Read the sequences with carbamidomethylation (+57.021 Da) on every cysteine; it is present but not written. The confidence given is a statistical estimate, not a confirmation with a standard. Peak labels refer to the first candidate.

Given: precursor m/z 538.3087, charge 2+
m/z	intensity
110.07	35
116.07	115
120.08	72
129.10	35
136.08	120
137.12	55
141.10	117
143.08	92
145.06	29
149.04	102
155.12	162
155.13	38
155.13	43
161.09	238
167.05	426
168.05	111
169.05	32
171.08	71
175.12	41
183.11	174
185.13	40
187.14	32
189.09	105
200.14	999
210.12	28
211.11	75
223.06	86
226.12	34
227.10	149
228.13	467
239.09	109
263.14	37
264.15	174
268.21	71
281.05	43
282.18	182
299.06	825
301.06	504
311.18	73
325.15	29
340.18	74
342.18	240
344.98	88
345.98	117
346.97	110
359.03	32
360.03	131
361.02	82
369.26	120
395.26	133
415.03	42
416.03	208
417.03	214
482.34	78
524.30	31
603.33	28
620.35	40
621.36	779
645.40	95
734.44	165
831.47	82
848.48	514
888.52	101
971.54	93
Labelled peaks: {"y1": 185.13, "a2": 200.14, "b2-H2O": 210.12, "b2-NH3": 211.11, "b2": 228.13, "y2": 282.18, "y5^2": 311.18, "b3-NH3": 325.15, "internal LPE": 340.18, "b3": 342.18, "y3": 395.26, "y4": 524.30, "y5": 621.36, "y6": 734.44, "y7": 848.48}
What it could be:
* NINLPEIPR[Label:13C(6)15N(4)]: 0.99
Modifications: a heavy SILAC label on R9
Elemental formula: C41[13C]6H80N10[15N]4O14
Precursor mass error: -3.0 ppm
Share of listed intensity explained: 39%
Precursor neutral mass: 1074.603 Da
Order taken from the database: N1-I2

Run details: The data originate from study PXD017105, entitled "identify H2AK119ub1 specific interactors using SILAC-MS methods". Species: Homo sapiens. Sample conditions: strain: HEK293T; material: nuclear extract pull-down; extract: mononucleosome pull-down, in-gel digest; bait: H2AK119ub1 mononucleosome and unmodified H2A mononucleosome mixed. The digestion used trypsin. These are HCD spectra acquired on Q Exactive.